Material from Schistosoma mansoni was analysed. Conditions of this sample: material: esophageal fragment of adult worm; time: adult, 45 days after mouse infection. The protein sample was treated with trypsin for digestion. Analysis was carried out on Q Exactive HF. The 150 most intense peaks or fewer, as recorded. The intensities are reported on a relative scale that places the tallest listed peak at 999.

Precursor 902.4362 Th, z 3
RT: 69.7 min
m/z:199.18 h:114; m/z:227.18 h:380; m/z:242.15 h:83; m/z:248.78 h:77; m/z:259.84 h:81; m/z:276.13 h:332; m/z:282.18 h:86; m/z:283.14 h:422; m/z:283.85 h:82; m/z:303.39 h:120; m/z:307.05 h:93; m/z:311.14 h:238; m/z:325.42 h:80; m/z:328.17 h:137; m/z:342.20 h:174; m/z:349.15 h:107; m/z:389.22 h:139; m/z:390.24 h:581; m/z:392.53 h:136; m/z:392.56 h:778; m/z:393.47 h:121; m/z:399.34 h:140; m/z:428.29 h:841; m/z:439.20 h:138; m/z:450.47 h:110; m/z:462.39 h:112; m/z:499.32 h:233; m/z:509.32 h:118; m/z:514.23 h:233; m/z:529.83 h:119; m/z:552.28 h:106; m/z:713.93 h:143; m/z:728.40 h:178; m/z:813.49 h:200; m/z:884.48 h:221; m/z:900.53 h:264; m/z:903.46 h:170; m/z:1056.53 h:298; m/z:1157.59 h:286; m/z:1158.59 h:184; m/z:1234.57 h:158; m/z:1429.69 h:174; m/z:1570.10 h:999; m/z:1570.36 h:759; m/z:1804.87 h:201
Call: IVEFLQEDGEVSAMTGDGVNDAPALK [high, 90%]
Molecular formula: C116H185N29O43S
Bond coverage: 7 of 25
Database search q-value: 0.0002
Order not fixed by the main ion series: I1-E3, F4-M14, G16-D17, G18-V19, N20-D21, P23-K26
Fragment annotation: 428.29: y4, 1056.53: y11, 1157.59: y12, 499.32: y5, 884.48: y9, 1158.59: y12 isotope, 728.40: y7, 342.20: b3, 389.22: int FLQ, 282.18: int PAL